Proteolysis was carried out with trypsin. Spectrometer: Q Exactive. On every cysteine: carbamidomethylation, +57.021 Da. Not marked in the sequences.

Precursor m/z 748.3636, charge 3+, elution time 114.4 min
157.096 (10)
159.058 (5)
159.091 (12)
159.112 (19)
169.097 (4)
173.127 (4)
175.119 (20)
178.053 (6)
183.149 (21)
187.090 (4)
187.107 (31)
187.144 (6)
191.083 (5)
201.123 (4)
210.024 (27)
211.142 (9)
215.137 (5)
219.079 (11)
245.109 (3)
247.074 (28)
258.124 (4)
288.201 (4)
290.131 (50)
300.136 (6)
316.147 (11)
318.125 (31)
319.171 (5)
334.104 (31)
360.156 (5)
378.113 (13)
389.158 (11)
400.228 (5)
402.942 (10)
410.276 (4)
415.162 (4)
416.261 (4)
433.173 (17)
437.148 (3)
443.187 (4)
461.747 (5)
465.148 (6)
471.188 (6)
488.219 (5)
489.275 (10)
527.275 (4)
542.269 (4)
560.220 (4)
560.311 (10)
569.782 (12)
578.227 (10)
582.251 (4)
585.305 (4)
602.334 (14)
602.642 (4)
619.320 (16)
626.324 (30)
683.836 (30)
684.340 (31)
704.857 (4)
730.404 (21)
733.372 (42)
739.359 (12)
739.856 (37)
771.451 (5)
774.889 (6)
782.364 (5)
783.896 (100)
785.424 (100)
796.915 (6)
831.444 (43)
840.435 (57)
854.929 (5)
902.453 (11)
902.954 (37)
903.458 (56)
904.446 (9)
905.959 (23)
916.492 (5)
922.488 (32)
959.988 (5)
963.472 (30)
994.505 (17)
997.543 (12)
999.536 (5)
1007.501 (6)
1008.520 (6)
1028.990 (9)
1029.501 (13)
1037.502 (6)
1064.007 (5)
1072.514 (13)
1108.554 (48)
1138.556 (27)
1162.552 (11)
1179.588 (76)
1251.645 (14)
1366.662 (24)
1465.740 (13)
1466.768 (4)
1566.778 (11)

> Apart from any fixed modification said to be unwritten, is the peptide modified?
Nope.

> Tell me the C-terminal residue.
R, that is, arginine.

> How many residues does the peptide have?
Residue count: 21.

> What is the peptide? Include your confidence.
VSMDMLTVDLTDHPQAGLGSR (near certain)

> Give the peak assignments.
a_2 159.112
b_2-H2O 169.097
TV-CO internal 173.127
y_1 175.119
b_2 187.107
LT-CO internal 187.144
SM-CO internal 191.083
TV internal 201.123
LT internal 215.137
SM internal 219.079
MD internal 247.074
b_3-H2O 300.136
TVD internal 316.147
y_3 319.171
SMD internal 334.104
DML internal 360.156
MDM internal 378.113
b_4-H2O 415.162
b_4 433.173
y_9++ 461.747
SMDM internal 465.148
y_5 489.275
y_6 560.311
y_11++ 569.782
y_12++ 626.324
y_13++ 683.836
y_13++ iso1 684.340
y_14++ 733.372
y_15-H2O++ 774.889
y_15++ 783.896
y_8 785.424
y_16++ 840.435
y_17++ 905.959
y_9 922.488
y_18++ 963.472
y_19++ 1028.990
y_10 1037.502
y_20++ 1072.514
y_11 1138.556
y_12 1251.645
y_13 1366.662
y_14 1465.740
y_15 1566.778